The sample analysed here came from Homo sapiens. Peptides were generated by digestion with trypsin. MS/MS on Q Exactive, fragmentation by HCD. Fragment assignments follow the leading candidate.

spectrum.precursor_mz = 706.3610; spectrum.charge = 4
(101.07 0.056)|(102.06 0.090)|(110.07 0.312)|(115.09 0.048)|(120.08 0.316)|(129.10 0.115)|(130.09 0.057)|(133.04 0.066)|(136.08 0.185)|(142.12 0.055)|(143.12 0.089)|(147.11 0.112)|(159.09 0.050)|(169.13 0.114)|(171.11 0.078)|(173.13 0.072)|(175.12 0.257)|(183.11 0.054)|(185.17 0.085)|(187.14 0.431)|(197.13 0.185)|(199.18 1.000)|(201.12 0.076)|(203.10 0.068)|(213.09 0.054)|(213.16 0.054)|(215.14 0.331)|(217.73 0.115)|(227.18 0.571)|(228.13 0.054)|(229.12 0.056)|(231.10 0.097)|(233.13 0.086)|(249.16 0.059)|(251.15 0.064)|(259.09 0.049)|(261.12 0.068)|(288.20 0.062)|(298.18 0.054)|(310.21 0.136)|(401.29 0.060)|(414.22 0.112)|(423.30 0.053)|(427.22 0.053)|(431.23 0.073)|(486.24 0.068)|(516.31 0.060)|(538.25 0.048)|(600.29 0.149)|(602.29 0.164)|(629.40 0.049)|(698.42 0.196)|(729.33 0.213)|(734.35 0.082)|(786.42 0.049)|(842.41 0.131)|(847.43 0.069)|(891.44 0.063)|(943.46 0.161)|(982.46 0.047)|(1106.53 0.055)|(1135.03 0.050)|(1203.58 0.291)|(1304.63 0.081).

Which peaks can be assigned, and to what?
175.12,y1
486.24,y4
600.29,y5
729.33,y6
842.41,y7
943.46,y8
1106.53,y9
1203.58,y10
602.29,y10^2+
1304.63,y11
1135.03,y18^2+
227.18,b2
423.30,b4-H2O
199.18,a2
187.14,internal-LT-CO
197.13,internal-LT-H2O
203.10,internal-TE-CO
213.09,internal-TE-H2O
215.14,internal-LT
231.10,internal-TE
233.13,internal-PY-CO
259.09,internal-EE
261.12,internal-PY
431.23,internal-SK[+114.0429]T
102.06,imm. E
110.07,imm. H
120.08,imm. F
136.08,imm. Y

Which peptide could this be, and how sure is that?
LLLTLTEEEFSK[+114.0429]TPYTIENSSHR [0.99]